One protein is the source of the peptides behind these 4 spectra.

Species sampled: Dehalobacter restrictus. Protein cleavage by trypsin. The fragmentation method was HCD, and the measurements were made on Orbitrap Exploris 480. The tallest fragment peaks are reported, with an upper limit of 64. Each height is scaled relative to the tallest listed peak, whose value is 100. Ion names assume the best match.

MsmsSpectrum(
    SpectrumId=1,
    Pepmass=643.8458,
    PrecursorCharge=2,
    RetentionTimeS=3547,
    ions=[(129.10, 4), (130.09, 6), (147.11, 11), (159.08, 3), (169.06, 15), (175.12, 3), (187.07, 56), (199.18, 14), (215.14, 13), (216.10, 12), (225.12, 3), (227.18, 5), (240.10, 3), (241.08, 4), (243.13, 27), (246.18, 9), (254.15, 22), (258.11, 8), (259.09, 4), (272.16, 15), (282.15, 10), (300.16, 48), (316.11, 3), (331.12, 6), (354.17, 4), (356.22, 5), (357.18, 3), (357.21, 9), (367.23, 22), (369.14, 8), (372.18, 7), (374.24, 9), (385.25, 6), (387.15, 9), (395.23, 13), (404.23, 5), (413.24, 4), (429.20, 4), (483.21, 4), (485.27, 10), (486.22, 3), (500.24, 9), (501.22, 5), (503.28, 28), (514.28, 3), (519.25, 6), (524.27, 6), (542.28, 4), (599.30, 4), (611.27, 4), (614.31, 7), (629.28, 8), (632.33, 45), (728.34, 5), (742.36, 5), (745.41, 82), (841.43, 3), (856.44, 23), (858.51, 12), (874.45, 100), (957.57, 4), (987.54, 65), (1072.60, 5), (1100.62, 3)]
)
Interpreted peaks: 874.45 [y7], 745.41 [y6], 987.54 [y8], 187.07 [b2], 300.16 [b3], 632.33 [y5], 503.28 [y4], 243.13 [int IE], 856.44 [y7-H2O], 272.16 [a3], 169.06 [b2-H2O], 199.18 [int II-CO], 395.23 [b4-H2O], 215.14 [int IE-CO], 147.11 [y1], 282.15 [b3-H2O], 485.27 [y4-H2O], 374.24 [y3], 246.18 [y2], 387.15 [int EEQ], 500.24 [int LEEQ], 357.21 [y3-NH3], 369.14 [int EEQ-H2O], 258.11 [int EQ], 614.31 [y5-H2O], 372.18 [int ELE], 524.27 [b5-H2O], 385.25 [a4], 130.09 [y1-NH3], 227.18 [int II], 501.22 [int ELEE], 354.17 [int ELE-H2O], 259.09 [int EE], 129.10 [y1-H2O], 241.08 [int EE-H2O], 413.24 [b4], 542.28 [b5], 225.12 [int IE-H2O], 159.08 [a2], 240.10 [int EQ-H2O], 486.22 [int EEQV], 514.28 [a5], 1100.62 [y9], 357.18 [int EQV]
Peptide: EGIIELEEQVK - 99%

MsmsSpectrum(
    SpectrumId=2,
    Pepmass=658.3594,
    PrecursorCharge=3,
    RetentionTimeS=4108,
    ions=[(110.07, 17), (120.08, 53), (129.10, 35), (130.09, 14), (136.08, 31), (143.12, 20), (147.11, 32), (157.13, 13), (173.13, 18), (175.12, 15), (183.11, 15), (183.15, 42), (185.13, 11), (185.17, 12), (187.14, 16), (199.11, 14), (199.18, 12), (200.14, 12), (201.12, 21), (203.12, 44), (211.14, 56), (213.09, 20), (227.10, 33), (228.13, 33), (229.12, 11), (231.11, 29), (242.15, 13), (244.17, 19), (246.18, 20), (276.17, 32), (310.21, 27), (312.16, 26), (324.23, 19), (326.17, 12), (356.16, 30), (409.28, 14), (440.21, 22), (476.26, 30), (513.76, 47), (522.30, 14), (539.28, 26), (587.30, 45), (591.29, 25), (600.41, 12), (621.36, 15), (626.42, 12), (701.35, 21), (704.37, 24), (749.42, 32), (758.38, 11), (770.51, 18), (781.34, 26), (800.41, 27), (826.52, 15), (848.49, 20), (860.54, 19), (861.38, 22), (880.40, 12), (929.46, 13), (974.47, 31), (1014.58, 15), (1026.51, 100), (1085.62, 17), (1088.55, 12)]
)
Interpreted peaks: 1026.51 [y9], 513.76 [y9++], 587.30 [y5], 129.10 [y1-H2O], 228.13 [b2], 749.42 [b7], 147.11 [y1], 310.21 [int VPL], 800.41 [y7], 312.16 [int PDV], 539.28 [b5], 440.21 [b4], 701.35 [y6], 848.49 [b8], 246.18 [y2], 621.36 [int PDVPLV], 130.09 [y1-NH3], 409.28 [int VPLV], 929.46 [y8], 200.14 [a2], 326.17 [int VPE]
Peptide: LNPDVPLVVPEVNPEDVK - 99%

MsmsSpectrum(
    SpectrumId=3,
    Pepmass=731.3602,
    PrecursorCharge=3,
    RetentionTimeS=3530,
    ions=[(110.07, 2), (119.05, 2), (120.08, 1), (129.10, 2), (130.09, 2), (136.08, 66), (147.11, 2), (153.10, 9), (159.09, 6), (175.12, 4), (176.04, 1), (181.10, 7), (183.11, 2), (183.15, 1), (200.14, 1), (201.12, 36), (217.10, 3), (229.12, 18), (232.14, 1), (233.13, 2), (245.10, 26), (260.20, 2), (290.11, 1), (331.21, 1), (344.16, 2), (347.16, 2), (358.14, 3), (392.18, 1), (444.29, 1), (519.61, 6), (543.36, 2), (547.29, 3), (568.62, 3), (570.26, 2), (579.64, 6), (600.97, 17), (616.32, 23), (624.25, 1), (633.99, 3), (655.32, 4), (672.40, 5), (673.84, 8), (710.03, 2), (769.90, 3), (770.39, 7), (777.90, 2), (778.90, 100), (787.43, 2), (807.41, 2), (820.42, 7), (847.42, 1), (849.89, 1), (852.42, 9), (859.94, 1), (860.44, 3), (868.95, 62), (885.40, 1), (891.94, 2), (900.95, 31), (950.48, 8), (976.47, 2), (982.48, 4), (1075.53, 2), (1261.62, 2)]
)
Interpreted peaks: 778.90 [y14++], 136.08 [imm(Y)], 868.95 [y16-CH4SO++], 201.12 [a2], 900.95 [y16++], 245.10 [int PM[+15.9949]], 616.32 [y11++], 229.12 [b2], 600.97 [y16+++], 852.42 [y15++], 950.48 [y17-CH4SO++], 673.84 [y12++], 820.42 [y15-CH4SO++], 672.40 [y6], 175.12 [y1], 982.48 [y17++], 655.32 [y17+++], 769.90 [y14-H2O++], 217.10 [int PM[+15.9949]-CO], 543.36 [y5], 891.94 [y16-H2O++], 710.03 [parent-CH4SO+++], 570.26 [int PM[+15.9949]PLD], 787.43 [y7], 444.29 [y4], 232.14 [y2], 392.18 [b3], 331.21 [y3]
Peptide: DIYPM[+15.9949]PLDSSNRDEVLVGR - 99%

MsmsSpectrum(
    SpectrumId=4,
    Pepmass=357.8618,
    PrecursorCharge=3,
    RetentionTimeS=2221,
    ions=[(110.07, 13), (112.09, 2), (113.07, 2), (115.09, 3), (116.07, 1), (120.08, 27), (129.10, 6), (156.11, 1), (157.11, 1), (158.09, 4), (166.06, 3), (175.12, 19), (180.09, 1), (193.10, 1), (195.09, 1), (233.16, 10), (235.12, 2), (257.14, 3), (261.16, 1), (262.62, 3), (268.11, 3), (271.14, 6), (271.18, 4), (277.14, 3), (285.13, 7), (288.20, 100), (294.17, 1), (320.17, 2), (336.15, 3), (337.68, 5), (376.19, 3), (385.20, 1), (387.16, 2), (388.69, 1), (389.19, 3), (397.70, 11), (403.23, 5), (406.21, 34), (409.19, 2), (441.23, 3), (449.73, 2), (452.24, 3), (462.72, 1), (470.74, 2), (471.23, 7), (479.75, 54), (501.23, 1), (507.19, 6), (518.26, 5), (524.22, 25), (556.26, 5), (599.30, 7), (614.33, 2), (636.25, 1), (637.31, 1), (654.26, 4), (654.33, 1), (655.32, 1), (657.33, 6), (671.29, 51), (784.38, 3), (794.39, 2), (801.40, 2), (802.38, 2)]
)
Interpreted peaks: 288.20 [y2], 479.75 [y7++], 406.21 [y6++], 120.08 [imm(F)], 524.22 [int HRDD], 175.12 [y1], 110.07 [imm(H)], 397.70 [y6-NH3++], 233.16 [a2], 285.13 [int FH], 471.23 [y7-NH3++], 271.14 [y6+++], 657.33 [y5-NH3], 518.26 [y4], 337.68 [y5++], 556.26 [int FHRD], 403.23 [y3], 271.18 [y2-NH3], 158.09 [y1-NH3], 784.38 [b6], 441.23 [int FHR], 257.14 [int FH-CO], 409.19 [int HRD], 112.09 [imm(R-NH3)], 387.16 [int RDD], 320.17 [y7+++], 470.74 [y7-H2O++], 794.39 [y6-NH3], 157.11 [y1-H2O], 261.16 [b2], 294.17 [int HR], 501.23 [y4-NH3]
Peptide: IFHRDDLR - 99%

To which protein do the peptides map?
Aspartate-semialdehyde dehydrogenase (asd, A0A857DJ97).

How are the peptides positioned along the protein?
LNPDVPLVVPEVNPEDVK (98-115), EGIIELEEQVK (161-171), IFHRDDLR (219-226), DIYPMPLDSSNRDEVLVGR (276-294).

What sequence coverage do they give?
covered=56; length=330 residues; coverage=17%